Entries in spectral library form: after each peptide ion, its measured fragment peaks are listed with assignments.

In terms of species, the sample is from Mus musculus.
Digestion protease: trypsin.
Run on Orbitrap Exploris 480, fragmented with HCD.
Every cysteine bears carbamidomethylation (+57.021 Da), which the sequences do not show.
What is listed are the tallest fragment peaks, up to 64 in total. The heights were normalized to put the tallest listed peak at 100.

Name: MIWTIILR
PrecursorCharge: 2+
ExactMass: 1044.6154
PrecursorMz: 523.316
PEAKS
- m/z 914.585, Int. 9 [y7]
- m/z 801.499, Int. 100 [y6]
- m/z 783.486, Int. 6 [y6-18]
- m/z 647.333, Int. 3
- m/z 629.460, Int. 2
- m/z 615.418, Int. 39 [y5]
- m/z 514.372, Int. 15 [y4]
- m/z 500.264, Int. 5
- m/z 431.213, Int. 2 [b3]
- m/z 401.293, Int. 8 [y3]
- m/z 396.759, Int. 2
- m/z 392.742, Int. 8 [y6-17^2]
- m/z 383.736, Int. 2
- m/z 377.144, Int. 3
- m/z 369.226, Int. 6
- m/z 288.203, Int. 3 [y2]
- m/z 272.174, Int. 3
- m/z 260.138, Int. 2
- m/z 245.131, Int. 13 [b2]
- m/z 217.137, Int. 81 [a2]
- m/z 175.119, Int. 9 [y1]
- m/z 172.116, Int. 18
- m/z 159.092, Int. 28 [immonium W]
- m/z 136.075, Int. 5
- m/z 132.081, Int. 2
- m/z 130.065, Int. 3
- m/z 124.899, Int. 1
- m/z 120.081, Int. 5
How sure: near certain, 99%